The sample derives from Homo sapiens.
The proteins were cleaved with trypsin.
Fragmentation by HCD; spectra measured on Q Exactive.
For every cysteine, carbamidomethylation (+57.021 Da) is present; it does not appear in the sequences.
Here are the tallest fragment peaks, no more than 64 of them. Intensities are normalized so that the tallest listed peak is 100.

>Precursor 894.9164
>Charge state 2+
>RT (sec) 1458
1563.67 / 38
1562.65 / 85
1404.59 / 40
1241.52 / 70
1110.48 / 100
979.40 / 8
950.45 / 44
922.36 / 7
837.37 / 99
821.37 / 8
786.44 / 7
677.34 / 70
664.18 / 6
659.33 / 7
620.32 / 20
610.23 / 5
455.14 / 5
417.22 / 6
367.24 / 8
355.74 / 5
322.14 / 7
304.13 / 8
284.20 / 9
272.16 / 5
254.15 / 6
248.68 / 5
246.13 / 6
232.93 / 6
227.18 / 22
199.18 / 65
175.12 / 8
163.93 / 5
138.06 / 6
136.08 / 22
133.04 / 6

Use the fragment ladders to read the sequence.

The precursor ion at m/z 894.9164 carries charge 2+, so its neutral mass is 1787.818 Da.

y series | from C-terminus | start H2O + H+ (19.018):
y1 175.12: +156.10 = R
y? 620.32: +445.20 = an unread stretch
y? 677.34: +57.02 = G
y? 837.37: +160.03 = C(+57.02)
y? 950.45: +113.08 = L/I
y? 1110.48: +160.03 = C(+57.02)
y? 1241.52: +131.04 = M
y? 1404.59: +163.07 = Y
y? 1562.65: +158.06 = a gap consistent with A + S, or G + T
The whole peptide (MH+) lies 226.18 above the last y ion, matching a mass that would fit L/I + L/I

b ladder, read from the N-terminal end, beginning with a proton (1.007):
b2 227.18: +226.17 = a mass that would fit L/I + L/I
b3 284.20: +57.02 = G

From b 284.20, y 1404.59 and the neutral mass: 101.04 = T

So far the sequence reads [226.17]GTYMCLCG[445.20]R, with masses in place of the unread parts. L is written for L/I.

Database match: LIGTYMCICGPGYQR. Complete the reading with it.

Gap 226.17 -> LI (226.168)
Gap 445.20 -> PGYQ (445.196)
Whole peptide: calculated 1787.816 Da, measured 1787.818.

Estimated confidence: high
Matched peaks:
| m/z | ion |
|---|---|
| 133.04 | imm(C(cam)) |
| 136.08 | imm(Y) |
| 175.12 | y1 |
| 199.18 | a2 |
| 227.18 | b2 |
| 254.15 | int(IGT-H2O) |
| 272.16 | int(IGT) |
| 284.20 | b3 |
| 304.13 | int(GTY-H2O) |
| 322.14 | int(GTY) |
| 367.24 | b4-H2O |
| 455.14 | int(YMC) |
| 620.32 | y5 |
| 677.34 | y6 |
| 821.37 | b7-H2O |
| 837.37 | y7 |
| 950.45 | y8 |
| 1110.48 | y9 |
| 1241.52 | y10 |
| 1404.59 | y11 |
| 1562.65 | y13 |